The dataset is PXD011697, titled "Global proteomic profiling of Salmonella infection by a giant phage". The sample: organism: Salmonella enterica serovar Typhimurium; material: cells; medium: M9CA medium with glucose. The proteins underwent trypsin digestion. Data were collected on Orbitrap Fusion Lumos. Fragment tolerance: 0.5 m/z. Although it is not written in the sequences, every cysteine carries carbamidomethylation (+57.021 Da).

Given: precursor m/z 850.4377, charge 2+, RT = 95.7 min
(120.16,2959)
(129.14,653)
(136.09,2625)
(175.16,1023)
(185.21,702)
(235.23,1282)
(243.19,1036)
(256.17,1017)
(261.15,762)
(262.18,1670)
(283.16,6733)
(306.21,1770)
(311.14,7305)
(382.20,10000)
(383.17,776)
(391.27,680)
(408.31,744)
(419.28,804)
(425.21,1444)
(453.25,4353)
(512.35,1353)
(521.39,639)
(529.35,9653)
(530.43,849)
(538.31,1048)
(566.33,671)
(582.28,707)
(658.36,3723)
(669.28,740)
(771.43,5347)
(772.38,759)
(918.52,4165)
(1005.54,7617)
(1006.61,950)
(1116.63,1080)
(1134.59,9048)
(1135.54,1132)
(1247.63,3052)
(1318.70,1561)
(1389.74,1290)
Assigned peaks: 136.09 Y immonium, 175.16 y1, 262.18 y2, 283.16 a2, 311.14 b2, 382.20 b3, 383.17 b3 13C, 425.21 a4, 453.25 b4, 512.35 y5-NH3, 529.35 y5, 530.43 y5 13C, 538.31 a5, 566.33 b5, 658.36 y6, 771.43 y7, 772.38 y7 13C, 918.52 y8, 1005.54 y9, 1006.61 y9 13C, 1116.63 y10-H2O, 1134.59 y10, 1135.54 y10 13C, 1247.63 y11, 1318.70 y12, 1389.74 y13
Plausible peptides:
#1 FYAAIESFLEPAVSR (almost certain)
Theoretical neutral mass: 1698.8617 Da; Share of listed intensity explained: 86%; Cleavages seen: 11 of 14; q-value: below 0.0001; Observed mass: 1698.861 Da; Residues whose order the peaks leave open: F1-Y2, P11-V13